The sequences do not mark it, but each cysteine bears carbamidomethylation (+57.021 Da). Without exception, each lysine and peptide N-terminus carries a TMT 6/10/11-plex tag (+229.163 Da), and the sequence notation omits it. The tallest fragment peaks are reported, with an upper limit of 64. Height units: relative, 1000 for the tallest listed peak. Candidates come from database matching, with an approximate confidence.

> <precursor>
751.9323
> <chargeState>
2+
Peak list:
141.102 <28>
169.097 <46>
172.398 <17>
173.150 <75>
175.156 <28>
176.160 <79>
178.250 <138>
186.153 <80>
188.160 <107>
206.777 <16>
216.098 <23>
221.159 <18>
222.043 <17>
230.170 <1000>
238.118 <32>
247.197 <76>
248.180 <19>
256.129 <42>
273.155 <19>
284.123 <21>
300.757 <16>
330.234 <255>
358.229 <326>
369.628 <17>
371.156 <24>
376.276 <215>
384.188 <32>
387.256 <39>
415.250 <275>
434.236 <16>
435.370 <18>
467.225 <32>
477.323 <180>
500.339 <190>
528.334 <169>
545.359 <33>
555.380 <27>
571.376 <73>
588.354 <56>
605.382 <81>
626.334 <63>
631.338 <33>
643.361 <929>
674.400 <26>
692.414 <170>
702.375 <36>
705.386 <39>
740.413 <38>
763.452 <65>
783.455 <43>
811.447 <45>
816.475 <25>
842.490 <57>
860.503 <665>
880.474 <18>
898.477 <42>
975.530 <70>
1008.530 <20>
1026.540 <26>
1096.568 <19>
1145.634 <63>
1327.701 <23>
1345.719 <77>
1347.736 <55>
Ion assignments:
141.102	PA-28 internal
169.097	PA internal
216.098	SQ internal
230.170	cleaved tag
238.118	PAS-18 internal
256.129	PAS internal
284.123	DPA internal
330.234	a1
358.229	b1
371.156	DPAS internal
376.276	y1
384.188	PASQ internal
387.256	a2
415.250	b2
477.323	y2
500.339	a3
528.334	b3
588.354	y3-17
605.382	y3
626.334	b4-17
643.361	b4
674.400	y4-18
692.414	y4
740.413	b5
763.452	y5
783.455	a6
811.447	b6
842.490	y6-18
860.503	y6
880.474	b7-18
898.477	b7
975.530	y7
1008.530	b8-18
1026.540	b8
1145.634	y9
Peptide: QGLDPASQTK [99%]
Elemental formula: C59[13C]8H113N15[15N]2O21; Calculated mass: 1501.8506 Da; Precursor mass error: -0.4 ppm; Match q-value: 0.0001; From protein: Kinesin light chain 2 (KLC2, Q9H0B6); Position in protein: 481-490; Taxon: Homo sapiens; Precursor neutral mass: 1501.850 Da

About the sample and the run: Taxon: Homo sapiens. Sample details: material: secretome (cell culture supernatant). Proteolysis was carried out with trypsin. Measurements were performed with Q Exactive as the instrument.